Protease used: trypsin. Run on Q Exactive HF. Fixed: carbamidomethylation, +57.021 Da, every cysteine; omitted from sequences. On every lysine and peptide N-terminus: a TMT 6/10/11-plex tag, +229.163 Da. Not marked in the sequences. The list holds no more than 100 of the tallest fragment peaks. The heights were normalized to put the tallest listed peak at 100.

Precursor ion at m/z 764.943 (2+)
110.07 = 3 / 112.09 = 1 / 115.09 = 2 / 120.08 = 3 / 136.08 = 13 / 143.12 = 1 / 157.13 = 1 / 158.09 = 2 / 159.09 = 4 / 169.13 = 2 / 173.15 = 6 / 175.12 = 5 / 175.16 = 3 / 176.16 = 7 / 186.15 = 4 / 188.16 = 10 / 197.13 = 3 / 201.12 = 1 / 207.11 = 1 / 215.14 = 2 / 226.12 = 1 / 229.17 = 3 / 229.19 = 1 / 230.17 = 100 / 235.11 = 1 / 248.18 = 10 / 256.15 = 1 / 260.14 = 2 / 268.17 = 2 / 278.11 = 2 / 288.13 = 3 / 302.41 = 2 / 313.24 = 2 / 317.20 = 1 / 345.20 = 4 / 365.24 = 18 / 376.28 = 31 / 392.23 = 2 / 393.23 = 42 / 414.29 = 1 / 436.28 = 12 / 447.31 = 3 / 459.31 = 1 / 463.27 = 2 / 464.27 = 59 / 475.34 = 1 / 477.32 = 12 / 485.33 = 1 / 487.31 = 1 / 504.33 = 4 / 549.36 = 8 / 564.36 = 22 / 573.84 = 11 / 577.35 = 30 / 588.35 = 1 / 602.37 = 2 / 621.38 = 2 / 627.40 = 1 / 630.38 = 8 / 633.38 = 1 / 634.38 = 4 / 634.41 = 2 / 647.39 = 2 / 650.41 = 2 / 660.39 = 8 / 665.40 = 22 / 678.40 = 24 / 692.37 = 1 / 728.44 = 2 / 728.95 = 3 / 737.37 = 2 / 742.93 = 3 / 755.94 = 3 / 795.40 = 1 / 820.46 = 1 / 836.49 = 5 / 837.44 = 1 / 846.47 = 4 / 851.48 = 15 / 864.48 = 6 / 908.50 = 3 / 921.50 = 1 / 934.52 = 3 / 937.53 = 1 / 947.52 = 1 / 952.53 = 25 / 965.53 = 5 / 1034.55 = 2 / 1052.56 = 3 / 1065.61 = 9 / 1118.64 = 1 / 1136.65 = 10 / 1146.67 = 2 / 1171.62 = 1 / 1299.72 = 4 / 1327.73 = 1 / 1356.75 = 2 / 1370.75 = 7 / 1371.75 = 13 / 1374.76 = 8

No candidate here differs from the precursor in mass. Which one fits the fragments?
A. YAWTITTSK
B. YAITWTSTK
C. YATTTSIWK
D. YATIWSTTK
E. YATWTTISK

B, YAITWTSTK.

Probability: 0.99
Peak labels:
intact tag: 230.17
b(2): 464.27
b(1): 393.23
y(1): 376.28
b(3): 577.35
y(6): 952.53
b(4): 678.40
y(4): 665.40
y(3): 564.36
a(1): 365.24
y(5): 851.48
Y immonium: 136.08
a(2): 436.28
y(2): 477.32
y(8): 1136.65
y(7): 1065.61
b(4)-H2O: 660.39
a(3): 549.36
b(5): 864.48
a(5): 836.49
b(6): 965.53
W immonium: 159.09
b(5)-H2O: 846.47
precursor-H2O(2+): 755.94
b(7): 1052.56
int TW: 288.13
y(6)-H2O: 934.52
int IT-H2O: 197.13
a(4): 650.41
int TW-CO: 260.14
b(7)-H2O: 1034.55
int IT: 215.14
y(4)-H2O: 647.39
b(6)-H2O: 947.52
y(2)-H2O: 459.31
a(6): 937.53
y(8)-H2O: 1118.64